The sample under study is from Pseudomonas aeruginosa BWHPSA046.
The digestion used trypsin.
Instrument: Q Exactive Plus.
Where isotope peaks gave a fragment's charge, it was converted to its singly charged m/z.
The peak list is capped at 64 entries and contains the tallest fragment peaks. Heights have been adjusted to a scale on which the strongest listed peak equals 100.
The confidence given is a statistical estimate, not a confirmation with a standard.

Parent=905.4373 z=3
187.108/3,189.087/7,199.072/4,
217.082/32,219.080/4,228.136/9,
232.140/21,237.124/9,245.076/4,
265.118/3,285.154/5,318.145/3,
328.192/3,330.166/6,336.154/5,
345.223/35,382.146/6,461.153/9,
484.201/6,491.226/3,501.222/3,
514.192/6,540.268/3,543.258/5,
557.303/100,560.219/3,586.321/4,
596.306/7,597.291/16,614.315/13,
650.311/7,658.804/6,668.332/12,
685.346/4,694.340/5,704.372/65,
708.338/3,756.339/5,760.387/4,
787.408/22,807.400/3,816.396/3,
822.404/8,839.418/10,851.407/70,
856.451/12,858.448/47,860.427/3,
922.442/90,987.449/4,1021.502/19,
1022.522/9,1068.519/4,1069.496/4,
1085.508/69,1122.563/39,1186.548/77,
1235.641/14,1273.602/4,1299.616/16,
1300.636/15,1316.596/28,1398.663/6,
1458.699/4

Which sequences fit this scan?
SEIGNLAK[+43.0058]SEEDVLTYAM[+15.9949]FPDIGR
ID confidence: 90%

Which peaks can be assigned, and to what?
y2 232.140, y3 345.223, y5 557.303, y6 704.372, y7 851.407, y8 922.442, y9 1085.508, y9²⁺ 543.258, y10 1186.548, b2 217.082, b3 330.166, b6 614.315, b7 685.346, b8 856.451, b12 1316.596, b12²⁺ 658.804, b13²⁺ 708.338, y7-CH4SO 787.408, y8-CH4SO 858.448, y9-CH4SO 1021.502, y10-CH4SO 1122.563, y11-CH4SO 1235.641, b2-H2O 199.072, b5-NH3 484.201, b6-H2O 596.306, b6-NH3 597.291, b7-NH3 668.332, b8-NH3 839.418, a2 189.087, a6 586.321, internal-AM[+15.9949] 219.080, internal-NL 228.136, internal-TY-CO 237.124, internal-ED 245.076, internal-TY 265.118, internal-IGN 285.154, internal-TYA-H2O 318.145, internal-TYA 336.154, internal-YAM[+15.9949] 382.146, internal-SEED 461.153

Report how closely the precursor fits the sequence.
Calculated m/z 905.4374 implies an error of -0.2 ppm.

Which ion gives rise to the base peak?
The peak at m/z 557.303 is y5: the last 5 residues (PDIGR), charge 1+.

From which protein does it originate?
2-oxoglutarate carboxylase large subunit (cfiA, A0A072ZGL4), residues 418 to 441 (other genes whose proteins hold it: 1).